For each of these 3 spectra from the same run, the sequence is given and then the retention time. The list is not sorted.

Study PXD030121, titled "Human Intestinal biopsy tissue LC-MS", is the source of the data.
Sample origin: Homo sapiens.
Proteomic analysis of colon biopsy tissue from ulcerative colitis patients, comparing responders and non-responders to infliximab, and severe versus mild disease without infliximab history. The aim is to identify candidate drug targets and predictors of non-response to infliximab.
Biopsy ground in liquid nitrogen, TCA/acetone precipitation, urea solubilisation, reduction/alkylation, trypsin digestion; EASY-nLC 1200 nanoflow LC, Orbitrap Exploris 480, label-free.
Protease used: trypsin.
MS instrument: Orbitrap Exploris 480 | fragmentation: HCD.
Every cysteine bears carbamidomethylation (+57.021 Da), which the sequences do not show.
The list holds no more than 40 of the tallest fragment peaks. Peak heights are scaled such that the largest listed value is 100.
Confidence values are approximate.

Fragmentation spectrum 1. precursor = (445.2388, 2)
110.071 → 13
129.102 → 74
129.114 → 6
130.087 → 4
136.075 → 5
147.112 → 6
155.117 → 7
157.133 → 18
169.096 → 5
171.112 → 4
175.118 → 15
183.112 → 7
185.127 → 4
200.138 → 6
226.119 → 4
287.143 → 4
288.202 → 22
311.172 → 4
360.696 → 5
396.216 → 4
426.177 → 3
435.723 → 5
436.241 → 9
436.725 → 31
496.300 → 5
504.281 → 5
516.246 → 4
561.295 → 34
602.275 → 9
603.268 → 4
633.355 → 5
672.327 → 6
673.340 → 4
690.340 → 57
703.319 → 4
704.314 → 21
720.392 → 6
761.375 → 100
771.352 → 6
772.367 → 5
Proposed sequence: KAEGSEIR (almost certain, 99%)
Peak identities: y1 at 175.118, y2 at 288.202, y4 at 504.281, y5 at 561.295, y6 at 690.340, y7 at 761.375, b2 at 200.138, b6 at 602.275, y6-H2O at 672.327, b2-NH3 at 183.112, b3-H2O at 311.172, precursor-NH3++ at 436.725, immonium R at 129.114
tR = 7.0 min

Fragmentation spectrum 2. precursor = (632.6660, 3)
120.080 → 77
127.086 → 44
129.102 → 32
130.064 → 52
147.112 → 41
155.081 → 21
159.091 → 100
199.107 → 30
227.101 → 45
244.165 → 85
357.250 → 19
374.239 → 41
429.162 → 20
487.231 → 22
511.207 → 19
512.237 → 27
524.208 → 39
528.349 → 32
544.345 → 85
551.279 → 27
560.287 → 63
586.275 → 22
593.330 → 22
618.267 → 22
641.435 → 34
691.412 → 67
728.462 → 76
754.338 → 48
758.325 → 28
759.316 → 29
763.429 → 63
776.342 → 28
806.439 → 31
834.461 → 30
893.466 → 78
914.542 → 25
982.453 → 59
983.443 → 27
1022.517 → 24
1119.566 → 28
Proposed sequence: APDVEGQGLDWSLK(carb)IPK (highly likely, 90%)
Peak identities: y1 at 147.112, y2 at 244.165, y3 at 357.250, y4 at 528.349, y5 at 641.435, y6 at 728.462, y7 at 914.542, b5 at 512.237, b8 at 754.338, b10 at 982.453, y1-H2O at 129.102, immonium W at 159.091
tR = 74.6 min

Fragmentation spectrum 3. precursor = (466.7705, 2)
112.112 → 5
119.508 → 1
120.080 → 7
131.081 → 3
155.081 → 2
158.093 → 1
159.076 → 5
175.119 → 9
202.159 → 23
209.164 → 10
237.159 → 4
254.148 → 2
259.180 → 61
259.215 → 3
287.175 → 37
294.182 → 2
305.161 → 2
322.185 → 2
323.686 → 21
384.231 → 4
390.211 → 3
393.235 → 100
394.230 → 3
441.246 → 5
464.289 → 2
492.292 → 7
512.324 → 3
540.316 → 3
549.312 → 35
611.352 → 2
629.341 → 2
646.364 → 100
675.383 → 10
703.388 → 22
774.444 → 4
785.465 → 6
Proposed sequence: ASKPKM(ox)VR (highly likely, 85%)
Peak identities: y1 at 175.119, y4 at 549.312, y5 at 646.364, y5++ at 323.686, b2 at 159.076, b3 at 287.175, b4 at 384.231, b5 at 512.324, y1-NH3 at 158.093, y5-NH3 at 629.341, a2 at 131.081, a3 at 259.180
tR = 87.1 min